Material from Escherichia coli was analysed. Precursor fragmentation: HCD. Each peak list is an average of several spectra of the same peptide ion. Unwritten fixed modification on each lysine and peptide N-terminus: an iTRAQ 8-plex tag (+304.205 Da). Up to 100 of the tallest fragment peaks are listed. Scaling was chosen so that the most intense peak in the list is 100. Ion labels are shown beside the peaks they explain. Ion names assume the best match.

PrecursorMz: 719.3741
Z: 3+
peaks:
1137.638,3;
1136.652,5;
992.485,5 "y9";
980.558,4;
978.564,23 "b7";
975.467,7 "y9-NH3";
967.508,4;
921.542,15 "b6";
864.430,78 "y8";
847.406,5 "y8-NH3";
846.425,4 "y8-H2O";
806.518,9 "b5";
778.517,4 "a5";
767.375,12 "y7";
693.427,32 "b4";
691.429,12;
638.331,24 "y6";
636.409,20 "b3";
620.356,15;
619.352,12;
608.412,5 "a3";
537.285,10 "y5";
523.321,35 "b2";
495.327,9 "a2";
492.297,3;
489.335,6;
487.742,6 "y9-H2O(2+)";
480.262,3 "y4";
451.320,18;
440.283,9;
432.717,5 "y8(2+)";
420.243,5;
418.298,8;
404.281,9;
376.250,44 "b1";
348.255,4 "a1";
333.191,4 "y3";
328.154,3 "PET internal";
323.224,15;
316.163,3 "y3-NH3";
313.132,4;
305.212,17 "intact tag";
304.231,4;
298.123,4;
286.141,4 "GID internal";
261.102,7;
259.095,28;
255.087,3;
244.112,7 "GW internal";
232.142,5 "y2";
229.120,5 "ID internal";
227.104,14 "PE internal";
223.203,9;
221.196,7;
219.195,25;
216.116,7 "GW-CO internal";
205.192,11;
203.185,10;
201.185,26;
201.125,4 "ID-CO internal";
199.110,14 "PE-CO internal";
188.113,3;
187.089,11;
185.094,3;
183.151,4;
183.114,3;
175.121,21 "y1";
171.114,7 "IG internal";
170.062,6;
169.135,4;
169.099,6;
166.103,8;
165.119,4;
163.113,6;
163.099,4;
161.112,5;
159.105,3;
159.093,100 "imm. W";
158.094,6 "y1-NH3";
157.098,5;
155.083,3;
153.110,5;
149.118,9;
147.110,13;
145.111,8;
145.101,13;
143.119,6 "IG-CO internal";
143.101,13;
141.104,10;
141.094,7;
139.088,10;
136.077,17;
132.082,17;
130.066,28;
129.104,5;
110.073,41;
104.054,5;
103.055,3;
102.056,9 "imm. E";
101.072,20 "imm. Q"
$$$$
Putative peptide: AFIGIDGWQPETGFTGR, probability 99%
Modifications: only the fixed ones
Matched intensity: 53%
Residues whose order the peaks leave open: none